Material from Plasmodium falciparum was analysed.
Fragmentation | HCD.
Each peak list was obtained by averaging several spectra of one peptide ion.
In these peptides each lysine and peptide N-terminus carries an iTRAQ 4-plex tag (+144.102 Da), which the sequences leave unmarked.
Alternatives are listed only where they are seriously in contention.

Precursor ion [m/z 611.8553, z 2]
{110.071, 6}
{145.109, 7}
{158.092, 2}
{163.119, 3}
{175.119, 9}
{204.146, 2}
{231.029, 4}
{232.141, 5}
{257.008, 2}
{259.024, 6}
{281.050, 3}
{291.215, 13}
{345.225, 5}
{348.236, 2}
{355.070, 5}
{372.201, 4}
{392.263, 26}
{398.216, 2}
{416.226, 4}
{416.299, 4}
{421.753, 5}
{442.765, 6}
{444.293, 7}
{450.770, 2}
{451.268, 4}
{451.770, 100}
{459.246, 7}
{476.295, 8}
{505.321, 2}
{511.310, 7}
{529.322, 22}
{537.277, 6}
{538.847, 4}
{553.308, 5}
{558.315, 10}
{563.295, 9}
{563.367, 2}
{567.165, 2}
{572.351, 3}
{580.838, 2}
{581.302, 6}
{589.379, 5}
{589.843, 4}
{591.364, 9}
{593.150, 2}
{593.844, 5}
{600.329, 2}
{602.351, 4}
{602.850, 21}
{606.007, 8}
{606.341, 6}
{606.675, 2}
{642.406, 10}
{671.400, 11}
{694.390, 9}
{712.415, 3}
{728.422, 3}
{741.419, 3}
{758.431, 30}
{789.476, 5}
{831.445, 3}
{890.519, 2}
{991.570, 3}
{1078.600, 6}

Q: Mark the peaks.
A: 110.07 imm(H), 145.11 whole tag, 204.15 a1, 232.14 b1, 291.22 y1, 392.26 y2, 398.22 int(FLH), 416.23 b6^2, 511.31 y3-H2O, 529.32 y3, 553.31 a4, 563.30 b4-H2O, 581.30 b4, 602.85 parent-H2O^2, 642.41 y4, 694.39 b5, 789.48 y5, 831.45 b6, 890.52 y6, 991.57 y7

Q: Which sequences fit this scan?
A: STTFLHTK (prob. 99%)

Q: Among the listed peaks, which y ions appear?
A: y1, y2, y3, y4, y5, y6 and y7.